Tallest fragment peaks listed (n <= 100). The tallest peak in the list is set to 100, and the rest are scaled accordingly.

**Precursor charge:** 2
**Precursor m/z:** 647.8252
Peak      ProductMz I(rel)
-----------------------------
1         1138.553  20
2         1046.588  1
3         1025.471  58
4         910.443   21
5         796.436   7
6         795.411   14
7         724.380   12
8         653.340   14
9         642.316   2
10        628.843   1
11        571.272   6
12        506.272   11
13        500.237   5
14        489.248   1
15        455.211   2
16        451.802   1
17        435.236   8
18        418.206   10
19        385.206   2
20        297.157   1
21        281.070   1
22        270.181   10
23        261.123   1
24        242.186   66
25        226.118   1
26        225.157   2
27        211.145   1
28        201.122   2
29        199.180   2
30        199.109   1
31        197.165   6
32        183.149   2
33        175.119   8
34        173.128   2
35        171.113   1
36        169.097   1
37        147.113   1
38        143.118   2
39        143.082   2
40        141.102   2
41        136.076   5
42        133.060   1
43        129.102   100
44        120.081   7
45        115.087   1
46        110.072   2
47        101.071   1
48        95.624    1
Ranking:
* [Carbamidomethyl]-VLDDAAFAPYR, 0.90
Modified residues: carbamidomethylation on the N-terminus
Elemental formula: C59H87N15O18
Precursor mass error: +0.4 ppm
Intensity explained: 90%
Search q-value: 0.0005
Precursor neutral mass: 1293.636 Da
Identified fragments: internal AA-CO (115.087); immonium F (120.081); a1 (129.102); immonium Y (136.076); internal AP-CO (141.102); internal AA (143.082); internal AP (169.097); y1 (175.119); a2 (242.186); internal PY (261.123); b2 (270.181); b3 (385.206); y3-NH3 (418.206); y3 (435.236); y4-NH3 (489.248); b4 (500.237); y4 (506.272); b5 (571.272); b6 (642.316); y5 (653.340); y6 (724.380); y7 (795.411); y8 (910.443); y9 (1025.471); y10 (1138.553)

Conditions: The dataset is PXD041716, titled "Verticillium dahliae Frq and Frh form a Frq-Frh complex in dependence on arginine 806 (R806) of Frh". Sample: Verticillium dahliae JR2. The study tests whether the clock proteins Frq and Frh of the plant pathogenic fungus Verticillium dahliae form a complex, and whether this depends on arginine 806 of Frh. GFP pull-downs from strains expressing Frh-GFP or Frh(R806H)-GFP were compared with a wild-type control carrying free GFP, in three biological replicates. The proteins were cleaved with trypsin. Mass spectrometer used: Q Exactive HF. Processing: isotope clusters collapsed and converted to charge 1; other peaks left as measured.